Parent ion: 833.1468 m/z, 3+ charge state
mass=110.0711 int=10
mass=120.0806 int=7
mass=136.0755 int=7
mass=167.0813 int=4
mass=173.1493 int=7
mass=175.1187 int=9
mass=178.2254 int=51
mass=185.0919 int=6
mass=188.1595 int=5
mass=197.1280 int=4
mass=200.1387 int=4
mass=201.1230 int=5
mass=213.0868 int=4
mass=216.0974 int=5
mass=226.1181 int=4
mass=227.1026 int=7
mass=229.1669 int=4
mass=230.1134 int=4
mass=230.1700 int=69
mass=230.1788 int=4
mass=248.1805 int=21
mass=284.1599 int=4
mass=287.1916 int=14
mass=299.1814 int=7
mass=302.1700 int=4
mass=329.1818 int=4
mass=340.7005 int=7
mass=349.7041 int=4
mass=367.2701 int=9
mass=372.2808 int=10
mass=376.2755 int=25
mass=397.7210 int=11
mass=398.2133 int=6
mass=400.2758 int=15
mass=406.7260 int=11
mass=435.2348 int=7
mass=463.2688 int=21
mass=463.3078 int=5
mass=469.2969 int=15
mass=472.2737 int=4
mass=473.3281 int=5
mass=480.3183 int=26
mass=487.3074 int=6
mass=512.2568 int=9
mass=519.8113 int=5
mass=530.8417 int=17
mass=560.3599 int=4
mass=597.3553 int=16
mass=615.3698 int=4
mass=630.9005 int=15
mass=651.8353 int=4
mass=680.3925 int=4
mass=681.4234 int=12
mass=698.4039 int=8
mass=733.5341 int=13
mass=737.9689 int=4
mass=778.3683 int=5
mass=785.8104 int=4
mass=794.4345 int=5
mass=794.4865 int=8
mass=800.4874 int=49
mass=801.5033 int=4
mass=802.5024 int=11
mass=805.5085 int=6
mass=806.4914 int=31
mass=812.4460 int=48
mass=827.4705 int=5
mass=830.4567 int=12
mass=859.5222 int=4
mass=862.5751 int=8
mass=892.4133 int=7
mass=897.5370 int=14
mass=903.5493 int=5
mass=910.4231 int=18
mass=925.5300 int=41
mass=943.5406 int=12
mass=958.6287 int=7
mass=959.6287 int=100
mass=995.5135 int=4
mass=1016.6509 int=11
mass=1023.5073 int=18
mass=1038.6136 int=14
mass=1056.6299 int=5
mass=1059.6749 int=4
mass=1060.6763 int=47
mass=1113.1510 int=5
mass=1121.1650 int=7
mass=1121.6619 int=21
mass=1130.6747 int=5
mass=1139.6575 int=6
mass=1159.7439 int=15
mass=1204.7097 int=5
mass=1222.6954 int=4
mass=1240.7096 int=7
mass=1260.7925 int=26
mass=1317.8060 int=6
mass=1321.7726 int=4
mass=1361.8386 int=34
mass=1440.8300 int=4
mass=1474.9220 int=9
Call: [+229.1629]-GIS[+79.9663]QTNLITTVTPEK[+229.1629]K[+229.1629]
Assignment confidence: 0.75
Competing matches: [+229.1629]-GISQT[+79.9663]NLITTVTPEK[+229.1629]K[+229.1629] [0.25]
The doubt is over which residue is modified.
Measured neutral mass: 2496.419 Da
Peak assignments (first sequence): y4 959.6287 | intact tag 230.1700 | precursor-H3PO4^3+ 800.4874 | b6-H3PO4 812.4460 | y5 1060.6763 | b7-H3PO4 925.5300 | y8 1361.8386 | y4^2+ 480.3183 | y7 1260.7925 | y1 376.2755 | b7 1023.5073 | b6 910.4231 | y5^2+ 530.8417 | b4-H3PO4 597.3553 | y7^2+ 630.9005 | y6 1159.7439 | b3-H3PO4 469.2969 | b2 400.2758 | b1 287.1916 | b8-H3PO4 1038.6136 | y2 733.5341 | y8^2+ 681.4234 | a2 372.2808 | y2^2+ 367.2701 | y9 1474.9220 | b5-H3PO4 698.4039 | y3 862.5751 | b10-H3PO4 1240.7096 | int. PE 227.1026 | b6-H2O 892.4133 | b9-H3PO4 1139.6575 | int. EK[+229.1629] 487.3074 | precursor-NH3^3+ 827.4705 | int. TV 201.1230 | int. TN 216.0974 | b5-H2O 778.3683 | a7 995.5135 | int. TTV 302.1700 | b12-H3PO4 1440.8300 | int. QT 230.1134 | y9^2+ 737.9689 | int. TNL 329.1818 | int. TTV-H2O 284.1599

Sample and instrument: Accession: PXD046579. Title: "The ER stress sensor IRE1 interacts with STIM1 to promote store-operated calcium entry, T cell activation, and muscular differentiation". Source organism: Mus musculus. Phosphoproteomic comparison of IRE1 knockout mouse embryonic fibroblasts with knockout cells re-expressing HA-tagged IRE1, grown in 25 mM glucose medium. Biological replicates of both genotypes were TMT-labelled, pooled and analysed in a single multiplexed run after phosphopeptide enrichment. Sample conditions: strain: mouse embryonic fibroblasts; material: cells; medium: 25 mM glucose medium; extract: Fe-NTA phosphopeptide enrichment; mixed genotypes: IRE1 knockout and IRE1 knockout with IRE1-HA re-expression. Protease for the digest: trypsin. The spectra come from Orbitrap Fusion Lumos, and fragmentation was by HCD.